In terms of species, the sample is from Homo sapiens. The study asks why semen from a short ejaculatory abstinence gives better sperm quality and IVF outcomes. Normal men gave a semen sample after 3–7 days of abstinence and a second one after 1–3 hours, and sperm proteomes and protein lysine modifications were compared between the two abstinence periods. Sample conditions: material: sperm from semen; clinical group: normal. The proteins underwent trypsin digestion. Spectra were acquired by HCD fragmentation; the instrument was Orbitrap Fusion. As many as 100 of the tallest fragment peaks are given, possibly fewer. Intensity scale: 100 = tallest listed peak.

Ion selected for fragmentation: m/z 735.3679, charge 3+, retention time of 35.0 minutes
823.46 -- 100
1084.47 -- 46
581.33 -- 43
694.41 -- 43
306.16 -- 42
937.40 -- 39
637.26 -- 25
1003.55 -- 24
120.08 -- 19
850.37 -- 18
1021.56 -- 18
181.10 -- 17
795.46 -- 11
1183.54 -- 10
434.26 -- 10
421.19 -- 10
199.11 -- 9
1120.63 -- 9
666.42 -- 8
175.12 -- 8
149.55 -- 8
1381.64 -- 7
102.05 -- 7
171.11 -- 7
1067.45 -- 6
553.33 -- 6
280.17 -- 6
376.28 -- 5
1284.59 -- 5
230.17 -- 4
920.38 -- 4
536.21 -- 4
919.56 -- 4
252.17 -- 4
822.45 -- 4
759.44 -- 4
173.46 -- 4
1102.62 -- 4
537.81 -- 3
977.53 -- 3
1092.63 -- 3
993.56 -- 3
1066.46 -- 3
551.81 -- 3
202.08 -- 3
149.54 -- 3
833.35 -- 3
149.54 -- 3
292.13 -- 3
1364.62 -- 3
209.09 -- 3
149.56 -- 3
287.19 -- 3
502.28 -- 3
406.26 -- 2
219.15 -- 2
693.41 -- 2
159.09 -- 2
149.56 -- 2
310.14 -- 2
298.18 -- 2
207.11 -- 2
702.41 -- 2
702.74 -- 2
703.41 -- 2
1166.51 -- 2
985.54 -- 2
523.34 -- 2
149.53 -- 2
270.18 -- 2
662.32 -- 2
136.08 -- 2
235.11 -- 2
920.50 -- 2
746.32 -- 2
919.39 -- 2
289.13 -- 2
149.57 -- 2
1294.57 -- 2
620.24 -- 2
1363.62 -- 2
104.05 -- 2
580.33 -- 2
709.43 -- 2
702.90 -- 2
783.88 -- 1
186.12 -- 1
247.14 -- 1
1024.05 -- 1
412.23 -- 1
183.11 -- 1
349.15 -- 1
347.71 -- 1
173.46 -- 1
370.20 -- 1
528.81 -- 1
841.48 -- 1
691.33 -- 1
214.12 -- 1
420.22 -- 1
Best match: (+229.16)-GFFIEPTVFSNVTDDMR
Confidence: 99%
Alternatives: none in contention
Modifications: a TMT 6/10/11-plex tag on the N-terminus | Elemental formula: C97[13C]4H151N22[15N]O30S | Theoretical neutral mass: 2203.0822 Da | Precursor mass error: -0.2 ppm | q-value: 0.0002 | Source protein: Retinal dehydrogenase 2 (ALDH1A2, O94788) | Residues: 396-412 | Organism: Homo sapiens | Order not shown by the fragments: N11-V12
Peaks accounted for: 102.05 [imm E]; 104.05 [imm M]; 120.08 [imm F]; 171.11 [PT-28 internal]; 175.12 [y(1)]; 181.10 [PT-18 internal]; 186.12 [NV-28 internal]; 199.11 [PT internal]; 202.08 [SN internal]; 207.11 [FS-28 internal]; 214.12 [NV internal]; 219.15 [VF-28 internal]; 230.17 [intact tag]; 235.11 [FS internal]; 247.14 [VF internal]; 280.17 [PTV-18 internal]; 287.19 [b(1)]; 289.13 [y(2)-17]; 298.18 [PTV internal]; 306.16 [y(2)]; 349.15 [FSN internal]; 406.26 [a(2)]; 421.19 [y(3)]; 434.26 [b(2)]; 536.21 [y(4)]; 553.33 [a(3)]; 581.33 [b(3)]; 620.24 [y(5)-17]; 637.26 [y(5)]; 666.42 [a(4)]; 691.33 [y(12)^2]; 694.41 [b(4)]; 795.46 [a(5)]; 823.46 [b(5)]; 833.35 [y(7)-17]; 850.37 [y(7)]; 919.39 [y(8)-18]; 920.38 [y(8)-17]; 920.50 [b(6)]; 937.40 [y(8)]; 993.56 [a(7)]; 1003.55 [b(7)-18]; 1021.56 [b(7)]; 1066.46 [y(9)-18]; 1067.45 [y(9)-17]; 1084.47 [y(9)]; 1092.63 [a(8)]; 1102.62 [b(8)-18]; 1120.63 [b(8)]; 1166.51 [y(10)-17]; 1183.54 [y(10)]; 1284.59 [y(11)]; 1363.62 [y(12)-18]; 1364.62 [y(12)-17]; 1381.64 [y(12)]